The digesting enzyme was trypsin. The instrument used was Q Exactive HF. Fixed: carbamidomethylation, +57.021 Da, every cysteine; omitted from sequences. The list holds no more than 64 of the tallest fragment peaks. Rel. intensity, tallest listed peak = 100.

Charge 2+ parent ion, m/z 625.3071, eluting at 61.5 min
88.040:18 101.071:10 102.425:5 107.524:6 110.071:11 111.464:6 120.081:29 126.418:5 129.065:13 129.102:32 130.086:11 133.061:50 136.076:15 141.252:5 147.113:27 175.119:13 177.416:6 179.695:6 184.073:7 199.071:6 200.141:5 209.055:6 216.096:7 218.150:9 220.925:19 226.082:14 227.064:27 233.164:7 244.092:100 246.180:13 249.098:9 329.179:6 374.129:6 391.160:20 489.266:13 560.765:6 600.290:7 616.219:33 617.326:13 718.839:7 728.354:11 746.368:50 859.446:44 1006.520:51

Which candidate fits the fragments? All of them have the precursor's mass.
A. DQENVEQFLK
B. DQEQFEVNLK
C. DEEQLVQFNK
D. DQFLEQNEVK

D, namely DQFLEQNEVK. Matches (b and y ions) = 3 for A, 3 for B, 1 for C and 9 for D.

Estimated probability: 0.99
Interpreted peaks:
244.09 b(2)
1006.52 y(8)
746.37 y(6)
859.45 y(7)
129.10 y(1)-H2O
120.08 F immonium
227.06 b(2)-NH3
147.11 y(1)
391.16 b(3)
88.04 a(1)
226.08 b(2)-H2O
617.33 y(5)
246.18 y(2)
489.27 y(4)
728.35 y(6)-H2O
130.09 y(1)-NH3
101.07 Q immonium
216.10 a(2)